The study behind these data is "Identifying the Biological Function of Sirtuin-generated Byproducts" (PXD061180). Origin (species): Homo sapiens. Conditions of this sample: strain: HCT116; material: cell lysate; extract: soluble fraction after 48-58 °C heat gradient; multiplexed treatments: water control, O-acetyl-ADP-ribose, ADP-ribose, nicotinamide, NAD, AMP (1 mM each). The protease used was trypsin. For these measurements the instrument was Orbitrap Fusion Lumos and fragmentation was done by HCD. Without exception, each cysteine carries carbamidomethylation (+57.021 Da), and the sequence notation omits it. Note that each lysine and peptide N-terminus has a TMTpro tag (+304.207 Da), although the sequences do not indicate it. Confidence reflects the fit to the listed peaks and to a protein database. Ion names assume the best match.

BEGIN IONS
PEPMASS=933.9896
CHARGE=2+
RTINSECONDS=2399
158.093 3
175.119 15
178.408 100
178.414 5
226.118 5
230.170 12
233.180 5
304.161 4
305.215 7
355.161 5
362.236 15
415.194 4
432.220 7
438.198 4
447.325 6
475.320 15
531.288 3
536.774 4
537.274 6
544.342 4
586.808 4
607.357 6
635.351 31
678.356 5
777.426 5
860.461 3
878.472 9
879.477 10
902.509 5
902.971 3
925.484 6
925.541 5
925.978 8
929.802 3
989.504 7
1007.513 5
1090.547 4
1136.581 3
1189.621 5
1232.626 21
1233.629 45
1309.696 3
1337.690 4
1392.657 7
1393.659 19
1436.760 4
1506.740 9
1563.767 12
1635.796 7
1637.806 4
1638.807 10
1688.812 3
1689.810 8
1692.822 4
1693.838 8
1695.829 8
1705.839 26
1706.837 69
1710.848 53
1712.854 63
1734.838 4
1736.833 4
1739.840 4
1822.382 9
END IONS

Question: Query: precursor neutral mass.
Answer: Multiplying (m/z − 1.00728) by 2 gives a neutral mass of 1865.965 Da.

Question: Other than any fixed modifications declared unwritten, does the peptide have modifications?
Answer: Modifications to report: none.

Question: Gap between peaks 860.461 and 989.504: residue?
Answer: Gap: 129.043 | Match: glutamate (E) | Residue mass: 129.043

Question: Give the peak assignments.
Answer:
175.12,y1 +R
304.16,y2 +E
432.22,y3 +Q
531.29,y4 +V
678.36,y5 +F
777.43,y6 +V
878.47,y7 +T
1007.51,y8 +E
1232.63,y10 +PQ
1392.66,y11 +C
362.24,b1 +G
475.32,b2 +L
635.35,b3 +C
860.46,b5 +PQ
989.50,b6 +E
1090.55,b7 +T
1189.62,b8 +V
158.09,y1-NH3
415.19,y3-NH3
447.33,a2
607.36,a3
355.16,internal PQE
305.22,tag ion

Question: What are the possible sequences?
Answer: GLCPQETVFVQER [almost certain]

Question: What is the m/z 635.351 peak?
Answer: Peak at m/z 635.351, assigned b3: the first 3 residues (GLC), charge 1+.

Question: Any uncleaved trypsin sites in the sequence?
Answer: Missed cleavages: none.

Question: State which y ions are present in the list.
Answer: y1, y2, y3, y4, y5, y6, y7, y8, y10 and y11.